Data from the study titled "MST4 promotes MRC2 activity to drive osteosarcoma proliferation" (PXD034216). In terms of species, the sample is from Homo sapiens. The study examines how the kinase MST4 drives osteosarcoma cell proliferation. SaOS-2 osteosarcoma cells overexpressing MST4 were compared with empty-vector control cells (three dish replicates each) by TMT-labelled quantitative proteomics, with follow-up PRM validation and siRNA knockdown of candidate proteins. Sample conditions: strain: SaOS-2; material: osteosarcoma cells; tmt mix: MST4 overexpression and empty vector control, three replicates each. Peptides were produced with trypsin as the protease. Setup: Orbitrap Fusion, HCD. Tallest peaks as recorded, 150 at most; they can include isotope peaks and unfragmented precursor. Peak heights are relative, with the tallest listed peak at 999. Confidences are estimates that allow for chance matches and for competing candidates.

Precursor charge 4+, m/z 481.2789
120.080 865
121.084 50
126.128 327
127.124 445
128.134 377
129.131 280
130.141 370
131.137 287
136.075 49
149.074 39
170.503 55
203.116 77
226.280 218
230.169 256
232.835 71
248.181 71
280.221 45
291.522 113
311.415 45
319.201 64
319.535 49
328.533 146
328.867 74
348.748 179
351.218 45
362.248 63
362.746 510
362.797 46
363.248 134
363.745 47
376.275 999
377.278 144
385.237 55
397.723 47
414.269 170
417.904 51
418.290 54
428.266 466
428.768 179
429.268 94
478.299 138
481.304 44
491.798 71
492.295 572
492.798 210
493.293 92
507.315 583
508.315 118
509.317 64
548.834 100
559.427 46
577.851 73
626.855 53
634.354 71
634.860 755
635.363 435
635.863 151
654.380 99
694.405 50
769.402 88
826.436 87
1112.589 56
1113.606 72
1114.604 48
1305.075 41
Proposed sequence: (tmt)-K(tmt)HMQLGDFMK(tmt), probability 0.99
Mods: a TMT 6/10/11-plex tag on the N-terminus, a TMT 6/10/11-plex tag on K1 and a TMT 6/10/11-plex tag on K10
Molecular formula: C78[13C]12H147N18[15N]3O20S2
Explained intensity: 80%
Cleavages seen: 8 of 9
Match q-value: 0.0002
Source protein: DENN domain-containing protein 3 (DENND3, A2RUS2)
Ions assigned: y1 = 376.28; immonium F = 120.08; b7 2+ = 634.86; y2 = 507.32; b4 2+ = 492.30; b2 2+ = 362.75; b3 2+ = 428.27; reporter = 127.12; b7 2+ 13C = 635.36; reporter = 128.13; reporter = 130.14; reporter = 126.13; reporter = 131.14; reporter = 129.13; intact tag = 230.17; b4 2+ 13C = 492.80; b3 2+ 13C = 428.77; b7 2+ 13C2 = 635.86; b4 3+ = 328.53; y1 13C = 377.28; b2 2+ 13C = 363.25; y2 13C = 508.32; b5 2+ = 548.83; y3 = 654.38; b3 2+ 13C2 = 429.27; y4 = 769.40; y5 = 826.44; b4 3+ 13C = 328.87; y2 13C2 = 509.32; b6 3+ = 385.24; immonium F 13C = 121.08; a1 = 559.43